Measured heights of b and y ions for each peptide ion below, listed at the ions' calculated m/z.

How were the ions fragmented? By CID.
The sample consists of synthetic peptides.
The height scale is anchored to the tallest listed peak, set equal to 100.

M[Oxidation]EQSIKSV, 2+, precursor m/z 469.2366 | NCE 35
205.118 52 "y2"
277.085 25 "b2"
331.198 2 "y6 2+"
333.213 100 "y3"
367.181 7 "b6 2+"
395.719 2 "y7 2+"
405.144 57 "b3"
410.697 62 "b7 2+"
446.297 54 "y4"
492.176 11 "b4"
533.329 44 "y5"
605.260 58 "b5"
661.388 36 "y6"
733.355 40 "b6"
790.430 5 "y7"
820.387 19 "b7"

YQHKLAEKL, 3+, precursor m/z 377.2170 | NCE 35
132.102 5 "y1"
260.197 6 "y2"
279.145 13 "b4 2+"
287.184 7 "y5 2+"
292.129 20 "b2"
335.687 23 "b5 2+"
351.231 16 "y6 2+"
371.206 83 "b6 2+"
389.239 3 "y3"
419.761 100 "y7 2+"
429.188 8 "b3"
435.727 5 "b7 2+"
460.277 25 "y4"
483.790 8 "y8 2+"
499.775 33 "b8 2+"
557.283 8 "b4"
573.361 11 "y5"
701.456 1 "y6"
870.447 3 "b7"

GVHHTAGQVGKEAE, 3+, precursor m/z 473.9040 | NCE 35
148.060 7 "y1"
157.097 2 "b2"
219.098 2 "y2"
267.132 2 "y5 2+"
294.156 3 "b3"
302.154 14 "b6 2+"
316.666 18 "y6 2+"
330.664 5 "b7 2+"
380.695 16 "y7 2+"
394.694 100 "b8 2+"
409.206 7 "y8 2+"
431.215 22 "b4"
444.228 68 "b9 2+"
444.725 47 "y9 2+"
495.249 3 "y10 2+"
532.263 13 "b5"
533.257 89 "y5"
536.786 2 "b11 2+"
563.778 7 "y11 2+"
601.307 11 "b12 2+"
603.300 9 "b6"
632.325 88 "y6"
636.826 78 "b13 2+"
660.321 9 "b7"
788.380 17 "b8"
817.405 9 "y8"
887.448 2 "b9"

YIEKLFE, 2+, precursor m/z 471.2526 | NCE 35
148.060 4 "y1"
277.155 28 "b2"
295.129 8 "y2"
389.721 1 "y6 2+"
397.726 2 "b6 2+"
406.197 4 "b3"
534.292 2 "b4"
536.308 6 "y4"
647.376 11 "b5"
665.350 100 "y5"
778.435 4 "y6"
794.445 15 "b6"

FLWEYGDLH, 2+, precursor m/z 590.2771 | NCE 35
261.160 32 "b2"
269.161 12 "y2"
384.188 5 "y3"
441.209 37 "y4"
447.239 16 "b3"
460.201 77 "y7 2+"
516.743 15 "y8 2+"
576.282 25 "b4"
604.273 27 "y5"
733.315 23 "y6"
739.345 12 "b5"
796.366 2 "b6"
911.393 7 "b7"
919.394 100 "y7"
1024.477 2 "b8"

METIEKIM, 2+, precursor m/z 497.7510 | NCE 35
150.058 8 "y1"
261.090 50 "b2"
263.142 10 "y2"
362.138 12 "b3"
366.683 4 "b6 2+"
367.709 6 "y6 2+"
391.237 12 "y3"
423.225 14 "b7 2+"
432.231 4 "y7 2+"
475.222 16 "b4"
520.280 28 "y4"
604.265 8 "b5"
633.364 18 "y5"
732.360 12 "b6"
734.412 100 "y6"
845.444 34 "b7"
863.454 8 "y7"

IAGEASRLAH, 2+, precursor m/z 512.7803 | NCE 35
156.077 35 "y1"
185.128 13 "b2"
227.114 6 "y2"
242.150 4 "b3"
327.688 6 "y6 2+"
340.198 4 "y3"
343.185 4 "b7 2+"
371.193 8 "b4"
392.209 5 "y7 2+"
399.727 3 "b8 2+"
420.720 99 "y8 2+"
435.246 6 "b9 2+"
442.230 5 "b5"
456.238 76 "y9 2+"
496.299 12 "y4"
583.331 31 "y5"
654.368 39 "y6"
685.363 14 "b7"
783.411 6 "y7"
798.447 17 "b8"
840.432 45 "y8"
869.484 100 "b9"
911.469 7 "y9"

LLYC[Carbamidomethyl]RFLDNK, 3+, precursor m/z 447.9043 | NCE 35
227.175 27 "b2"
261.156 18 "y2"
376.183 2 "y3"
396.722 2 "y6 2+"
427.223 2 "b6 2+"
476.737 6 "y7 2+"
541.279 8 "b8 2+"
550.269 2 "b4"
558.269 100 "y8 2+"
614.811 26 "y9 2+"

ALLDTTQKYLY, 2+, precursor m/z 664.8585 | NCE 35
295.165 11 "y2"
298.213 1 "b3"
413.239 2 "b4"
436.248 3 "b8 2+"
458.229 3 "y3"
514.287 3 "b5"
517.779 57 "b9 2+"
572.798 7 "y9 2+"
574.322 100 "b10 2+"
586.324 4 "y4"
615.335 2 "b6"
714.382 3 "y5"
743.393 5 "b7"
815.430 3 "y6"
871.488 9 "b8"
916.477 3 "y7"
1031.504 5 "y8"
1034.552 57 "b9"
1144.589 2 "y9"
1147.636 42 "b10"

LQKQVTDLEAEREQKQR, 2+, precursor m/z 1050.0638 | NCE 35
370.245 1 "b3"
431.272 3 "y3"
463.769 2 "b8 2+"
498.303 8 "b4"
522.781 5 "y8 2+"
559.331 14 "y4"
597.372 4 "b5"
643.844 35 "y10 2+"
688.374 18 "y5"
698.420 2 "b6"
701.358 6 "y11 2+"
751.882 1 "y12 2+"
770.902 1 "b13 2+"
801.416 6 "y13 2+"
813.446 38 "b7"
844.475 20 "y6"
865.445 8 "y14 2+"
898.979 4 "b15 2+"
926.531 3 "b8"
929.492 14 "y15 2+"
963.008 4 "b16 2+"
973.517 4 "y7"
993.522 4 "y16 2+"
1055.573 2 "b9"
1173.597 3 "y9"
1255.653 6 "b11"
1286.681 100 "y10"
1401.708 3 "y11"
1411.754 12 "b12"
1502.756 3 "y12"
1540.797 18 "b13"
1668.855 2 "b14"
1796.950 5 "b15"
1925.009 9 "b16"

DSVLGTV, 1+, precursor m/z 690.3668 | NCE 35
276.155 1 "y3"
302.135 15 "b3"
389.239 23 "y4"
415.219 31 "b4"
472.240 23 "b5"
488.308 8 "y5"
573.288 100 "b6"

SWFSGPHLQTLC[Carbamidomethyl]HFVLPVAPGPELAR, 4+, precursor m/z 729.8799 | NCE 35
293.171 4 "y5 2+"
359.240 2 "y3"
370.208 64 "y7 2+"
405.727 7 "y8 2+"
488.283 2 "y4"
503.788 2 "y10 2+"
585.336 11 "y5"
637.651 2 "b16 3+"
642.357 13 "y6"
670.001 13 "b17 3+"
703.024 10 "b18 3+"
739.410 35 "y7"
759.054 1 "b20 3+"
778.061 4 "b21 3+"
810.447 3 "y8"
832.778 2 "y23 3+"
881.800 4 "y24 3+"
899.430 6 "b15 2+"
943.827 1 "y25 3+"
955.972 26 "b16 2+"
1054.033 40 "b18 2+"
1089.551 100 "b19 2+"
1166.588 2 "b21 2+"

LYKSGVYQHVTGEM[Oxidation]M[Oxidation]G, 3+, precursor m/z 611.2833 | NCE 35
223.075 5 "y2"
277.155 1 "b2"
370.110 4 "y3"
492.282 1 "b4"
511.208 1 "y9 2+"
538.780 6 "b9 2+"
549.303 3 "b5"
556.174 5 "y5"
588.314 9 "b10 2+"
638.838 9 "b11 2+"
648.372 1 "b6"
657.222 3 "y6"
667.349 4 "b12 2+"
670.784 2 "y12 2+"
714.300 3 "y13 2+"
731.870 26 "b13 2+"
756.290 1 "y7"
778.348 5 "y14 2+"
805.388 100 "b14 2+"

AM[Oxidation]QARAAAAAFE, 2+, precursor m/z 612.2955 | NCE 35
219.080 8 "b2"
295.129 46 "y2"
366.166 25 "y3"
394.198 4 "b8 2+"
418.175 2 "b4"
429.716 24 "b9 2+"
437.203 18 "y4"
439.230 2 "y9 2+"
465.235 80 "b10 2+"
503.259 36 "y10 2+"
508.240 13 "y5"
538.769 81 "b11 2+"
574.277 8 "b5"
576.777 28 "y11 2+"
579.277 8 "y6"
645.314 7 "b6"
650.314 3 "y7"
716.351 18 "b7"
787.388 34 "b8"
806.416 2 "y8"
858.425 74 "b9"
877.453 2 "y9"
929.462 100 "b10"
1005.511 4 "y10"
1076.531 3 "b11"